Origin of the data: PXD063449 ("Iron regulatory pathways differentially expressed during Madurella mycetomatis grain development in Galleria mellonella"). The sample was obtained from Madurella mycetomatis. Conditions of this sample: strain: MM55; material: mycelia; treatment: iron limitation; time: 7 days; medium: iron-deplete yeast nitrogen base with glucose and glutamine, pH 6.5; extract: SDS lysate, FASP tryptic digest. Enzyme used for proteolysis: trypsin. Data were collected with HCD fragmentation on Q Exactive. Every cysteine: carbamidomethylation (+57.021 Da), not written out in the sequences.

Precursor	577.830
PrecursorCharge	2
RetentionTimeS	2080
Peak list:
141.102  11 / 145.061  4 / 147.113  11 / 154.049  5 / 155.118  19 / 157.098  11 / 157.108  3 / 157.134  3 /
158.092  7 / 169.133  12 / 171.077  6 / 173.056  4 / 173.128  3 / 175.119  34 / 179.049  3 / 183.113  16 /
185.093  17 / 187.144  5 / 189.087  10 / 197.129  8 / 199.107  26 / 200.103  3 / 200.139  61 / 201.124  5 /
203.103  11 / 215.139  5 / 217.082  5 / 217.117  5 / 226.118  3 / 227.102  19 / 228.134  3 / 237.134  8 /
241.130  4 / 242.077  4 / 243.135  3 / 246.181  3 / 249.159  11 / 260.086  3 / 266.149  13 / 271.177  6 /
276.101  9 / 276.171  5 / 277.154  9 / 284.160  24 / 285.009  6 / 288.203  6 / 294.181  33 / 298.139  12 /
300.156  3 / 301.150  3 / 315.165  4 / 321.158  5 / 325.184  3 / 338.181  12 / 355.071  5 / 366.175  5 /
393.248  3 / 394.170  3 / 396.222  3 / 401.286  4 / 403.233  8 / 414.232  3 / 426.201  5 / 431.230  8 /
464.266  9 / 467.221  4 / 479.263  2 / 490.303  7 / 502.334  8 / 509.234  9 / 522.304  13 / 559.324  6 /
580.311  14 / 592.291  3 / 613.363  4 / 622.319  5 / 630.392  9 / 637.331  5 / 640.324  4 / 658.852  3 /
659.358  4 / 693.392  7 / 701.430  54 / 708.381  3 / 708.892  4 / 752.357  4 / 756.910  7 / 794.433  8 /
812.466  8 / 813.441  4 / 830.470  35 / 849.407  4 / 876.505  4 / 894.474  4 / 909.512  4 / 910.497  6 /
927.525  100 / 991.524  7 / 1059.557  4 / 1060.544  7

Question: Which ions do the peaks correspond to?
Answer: 175.119 -> y1 +R, 288.203 -> y2 +I, 401.286 -> y3 +I, 502.334 -> y4 +T, 630.392 -> y5 +Q, 701.430 -> y6 +A, 830.470 -> y7 +E, 927.525 -> y8 +P, 464.266 -> y8^2, 228.134 -> b2 +NI, 325.184 -> b3 +P, 157.108 -> y1-H2O, 158.092 -> y1-NH3, 271.177 -> y2-NH3, 613.363 -> y5-NH3, 812.466 -> y7-H2O, 813.441 -> y7-NH3, 909.512 -> y8-H2O, 910.497 -> y8-NH3, 200.139 -> a2, 298.139 -> PEA internal, 301.150 -> AQT internal, 414.232 -> AQTI internal, 426.201 -> PEAQ internal

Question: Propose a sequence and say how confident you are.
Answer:
1. NIPEAQTIIR [very high]

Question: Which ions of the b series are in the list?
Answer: b2 and b3.

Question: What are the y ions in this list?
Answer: y1, y2, y3, y4, y5, y6, y7 and y8.